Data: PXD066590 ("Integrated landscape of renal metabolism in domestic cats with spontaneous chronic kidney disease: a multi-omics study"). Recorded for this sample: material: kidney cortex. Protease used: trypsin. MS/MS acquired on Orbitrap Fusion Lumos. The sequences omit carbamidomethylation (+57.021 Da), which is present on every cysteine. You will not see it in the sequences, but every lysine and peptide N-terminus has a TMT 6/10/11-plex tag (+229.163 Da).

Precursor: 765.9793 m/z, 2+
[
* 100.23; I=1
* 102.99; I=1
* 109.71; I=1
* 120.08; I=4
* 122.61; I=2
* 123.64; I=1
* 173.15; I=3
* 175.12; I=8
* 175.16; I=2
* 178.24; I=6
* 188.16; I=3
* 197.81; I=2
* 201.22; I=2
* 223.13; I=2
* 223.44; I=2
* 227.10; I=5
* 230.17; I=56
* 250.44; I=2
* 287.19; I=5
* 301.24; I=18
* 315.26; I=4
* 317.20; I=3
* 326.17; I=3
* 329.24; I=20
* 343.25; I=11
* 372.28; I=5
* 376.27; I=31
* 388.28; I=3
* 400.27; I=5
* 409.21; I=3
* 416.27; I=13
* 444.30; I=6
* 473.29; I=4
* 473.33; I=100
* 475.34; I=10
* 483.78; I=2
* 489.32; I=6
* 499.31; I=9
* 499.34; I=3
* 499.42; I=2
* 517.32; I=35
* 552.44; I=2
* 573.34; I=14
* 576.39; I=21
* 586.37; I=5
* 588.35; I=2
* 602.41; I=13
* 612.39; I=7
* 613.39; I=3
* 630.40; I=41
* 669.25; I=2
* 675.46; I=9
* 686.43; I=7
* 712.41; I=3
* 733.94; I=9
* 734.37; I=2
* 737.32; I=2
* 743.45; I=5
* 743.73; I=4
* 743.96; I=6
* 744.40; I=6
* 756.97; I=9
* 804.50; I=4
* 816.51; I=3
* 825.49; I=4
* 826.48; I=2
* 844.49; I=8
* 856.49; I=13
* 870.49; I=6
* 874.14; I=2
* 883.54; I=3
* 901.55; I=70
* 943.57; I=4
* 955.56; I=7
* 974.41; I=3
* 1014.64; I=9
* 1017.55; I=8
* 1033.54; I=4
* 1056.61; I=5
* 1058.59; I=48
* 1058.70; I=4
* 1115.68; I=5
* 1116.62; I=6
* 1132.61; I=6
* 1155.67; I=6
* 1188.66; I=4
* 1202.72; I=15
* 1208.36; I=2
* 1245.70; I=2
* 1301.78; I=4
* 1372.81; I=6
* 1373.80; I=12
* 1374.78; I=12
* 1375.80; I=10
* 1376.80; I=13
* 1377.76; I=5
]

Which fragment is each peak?
- 376.27: y1+ +K
- 475.34: y2+ +V
- 576.39: y3+ +T
- 675.46: y4+ +V
- 804.50: y5+ +E
- 901.55: y6+ +P
- 1014.64: y7+ +L
- 1115.68: y8+ +T
- 1202.72: y9+ +S
- 329.24: b1+ +V
- 416.27: b2+ +S
- 517.32: b3+ +T
- 630.40: b4+ +L
- 856.49: b6+ +PE
- 955.56: b7+ +V
- 1056.61: b8+ +T
- 1155.67: b9+ +V
- 883.54: y6-H2O+
- 499.31: b3-H2O+
- 612.39: b4-H2O+
- 301.24: a1+
- 388.28: a2+
- 489.32: a3+
- 602.41: a4+
- 756.97: prec-H2O++
- 227.10: int. PE
- 326.17: int. PEV
- 230.17: tag ion
- 613.39: b4-H2O+ isotope

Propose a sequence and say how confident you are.
VSTLPEVTVK (firm, 99%)

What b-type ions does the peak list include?
b1, b2, b3, b4, b6, b7, b8 and b9.

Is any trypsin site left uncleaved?
No missed cleavages.